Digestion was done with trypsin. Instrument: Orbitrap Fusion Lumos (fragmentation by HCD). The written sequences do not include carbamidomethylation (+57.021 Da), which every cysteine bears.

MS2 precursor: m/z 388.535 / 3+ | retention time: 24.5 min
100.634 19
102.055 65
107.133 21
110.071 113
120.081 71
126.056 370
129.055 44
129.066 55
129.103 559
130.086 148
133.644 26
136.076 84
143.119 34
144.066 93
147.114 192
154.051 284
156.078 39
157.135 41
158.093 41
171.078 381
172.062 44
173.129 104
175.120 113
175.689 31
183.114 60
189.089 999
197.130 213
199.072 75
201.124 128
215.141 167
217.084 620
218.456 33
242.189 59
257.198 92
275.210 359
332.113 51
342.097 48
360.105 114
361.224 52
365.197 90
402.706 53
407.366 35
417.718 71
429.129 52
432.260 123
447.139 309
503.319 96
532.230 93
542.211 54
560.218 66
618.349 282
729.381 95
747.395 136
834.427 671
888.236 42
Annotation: 147.114 is y(1) +K, 275.210 is y(2) +K, 503.319 is y(4) +DI, 618.349 is y(5) +D, 747.395 is y(6) +E, 834.427 is y(7) +S, 417.718 is y(7)++, 217.084 is b(2) +SE, 129.103 is y(1)-H2O, 130.086 is y(1)-NH3, 257.198 is y(2)-H2O, 729.381 is y(6)-H2O, 365.197 is y(6)-H2O++, 199.072 is b(2)-H2O, 189.089 is a(2), 173.129 is internal-IS-CO, 183.114 is internal-IS-H2O, 201.124 is internal-IS, 242.189 is internal-IK, 332.113 is internal-SED, 342.097 is internal-EDD-H2O, 360.105 is internal-EDD, 447.139 is internal-SEDD, 102.055 is imm E
Proposed peptides:
- SEISEDDIKK 99%
Elemental formula: C48H82N12O21 | Theoretical neutral mass: 1162.5717 Da | Bond coverage: 7 of 9 | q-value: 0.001 | Measured neutral mass: 1162.583 Da | Order not shown by the fragments: S1-E2, D7-I8